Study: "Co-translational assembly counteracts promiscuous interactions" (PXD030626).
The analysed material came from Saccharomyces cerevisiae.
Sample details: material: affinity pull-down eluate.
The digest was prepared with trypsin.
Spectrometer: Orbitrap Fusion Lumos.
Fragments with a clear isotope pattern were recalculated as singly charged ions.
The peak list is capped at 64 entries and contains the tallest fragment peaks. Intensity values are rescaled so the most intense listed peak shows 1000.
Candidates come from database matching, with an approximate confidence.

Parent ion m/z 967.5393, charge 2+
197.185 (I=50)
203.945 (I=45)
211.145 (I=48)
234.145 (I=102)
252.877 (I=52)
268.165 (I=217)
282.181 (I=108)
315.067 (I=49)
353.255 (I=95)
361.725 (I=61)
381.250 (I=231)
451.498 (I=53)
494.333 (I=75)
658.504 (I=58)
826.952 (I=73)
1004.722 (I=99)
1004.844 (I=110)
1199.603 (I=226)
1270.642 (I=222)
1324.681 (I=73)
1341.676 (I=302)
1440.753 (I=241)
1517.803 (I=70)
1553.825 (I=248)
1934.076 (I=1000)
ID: LPAVLVAAGAFDAAVQALSK, carrying a sodium ion in place of a proton (+21.982 Da) at an undetermined site, 0.40
Annotation:
| m/z | ion |
|---|---|
| 1934.08 | p |
| 1341.68 | y14 |
| 1553.83 | y16 |
| 1440.75 | y15 |
| 381.25 | b4 |
| 1199.60 | y12 |
| 1270.64 | y13 |
| 268.17 | int. PAV |
| 282.18 | b3 |
| 234.15 | y2 |
| 353.26 | a4 |
| 494.33 | b5 |
| 826.95 | y17^2 |
| 211.15 | b2 |